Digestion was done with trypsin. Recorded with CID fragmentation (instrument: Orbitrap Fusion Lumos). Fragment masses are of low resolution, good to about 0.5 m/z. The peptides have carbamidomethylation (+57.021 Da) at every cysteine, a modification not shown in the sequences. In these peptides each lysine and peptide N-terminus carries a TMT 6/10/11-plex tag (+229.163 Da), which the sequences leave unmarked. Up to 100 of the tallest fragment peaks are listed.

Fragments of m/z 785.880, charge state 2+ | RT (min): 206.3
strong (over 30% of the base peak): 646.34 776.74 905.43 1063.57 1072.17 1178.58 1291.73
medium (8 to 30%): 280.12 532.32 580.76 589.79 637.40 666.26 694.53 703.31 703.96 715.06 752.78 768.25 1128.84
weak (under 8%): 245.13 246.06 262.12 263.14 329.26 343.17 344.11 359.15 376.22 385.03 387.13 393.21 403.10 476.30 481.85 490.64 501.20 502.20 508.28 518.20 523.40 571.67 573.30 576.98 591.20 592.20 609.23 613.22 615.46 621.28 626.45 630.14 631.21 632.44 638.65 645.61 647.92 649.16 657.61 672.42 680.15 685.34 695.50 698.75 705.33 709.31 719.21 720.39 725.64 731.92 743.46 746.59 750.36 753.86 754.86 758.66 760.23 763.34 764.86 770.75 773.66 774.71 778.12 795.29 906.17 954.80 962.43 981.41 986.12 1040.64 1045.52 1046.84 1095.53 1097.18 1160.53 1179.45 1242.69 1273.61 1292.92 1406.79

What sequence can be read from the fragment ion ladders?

In neutral form, the 2+ precursor at m/z 785.880 has a mass of 1569.745 Da.

y fragments, read from the C-terminus, starting with one water and one proton (19.018):
y2 280.12: +261.10 = a mass that would fit C(+57.02) + T, or F + N, or M(+15.99) + N
y3 393.21: +113.09 = L/I
y4 508.28: +115.07 = D
y5 609.23: +100.95 = T
y6 666.26: +57.03 = G
y7 795.29: +129.03 = E
y? 1095.53: +300.24 = a mass that would fit H + Y, or N + W
From the last y ion to the intact peptide (MH+): 475.22 = a mass that would fit D + M, or F + V, or M(+15.99) + V, after taking off the terminal +229.16

b ladder (N-terminus first), start = proton (1.007):
b1 329.26: +328.25 = V with the terminal +229.16
b2 476.30: +147.04 = F
b4 705.33: +229.03 = a mass that would fit D + N, or Q + T
b6 905.43: +200.10 = a mass that would fit A + E, or L/I + S, or T + V
b7 962.43: +57.00 = G
b8 1063.57: +101.14 = T
b9 1178.58: +115.01 = D
b10 1291.73: +113.15 = L/I
Gap between the last b ion and the whole peptide (MH+, less water): 261.01 = a mass that would fit C(+57.02) + T, or F + N, or M(+15.99) + N

From b 705.33, y 795.29 and the neutral mass: 71.14 = A

Reading, N- to C-terminus: VF<gap 229.03>AEGTDL<gap 261.10> (unresolved stretches are given as masses). L is written for L/I.

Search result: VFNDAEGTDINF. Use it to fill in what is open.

The gap of 229.03 is ND, calculated 229.070.
The gap of 261.10 is NF, calculated 261.111.
Whole peptide: calculated 1569.751 Da, measured 1569.745.

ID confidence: almost certain, 99%
Labelled peaks: 262.12 is y2-H2O+, 263.14 is y2-NH3+, 280.12 is y2+, 329.26 is b1+, 393.21 is y3+, 476.30 is b2+, 508.28 is y4+, 573.30 is b3-NH3+, 609.23 is y5+, 666.26 is y6+, 705.33 is b4+, 776.74 is prec-H2O++, 795.29 is y7+, 905.43 is b6+, 962.43 is b7+, 1045.52 is b8-H2O+, 1063.57 is b8+, 1095.53 is y10+, 1160.53 is b9-H2O+, 1178.58 is b9+, 1179.45 is b9+ isotope, 1273.61 is b10-H2O+, 1291.73 is b10+, 1292.92 is b10+ isotope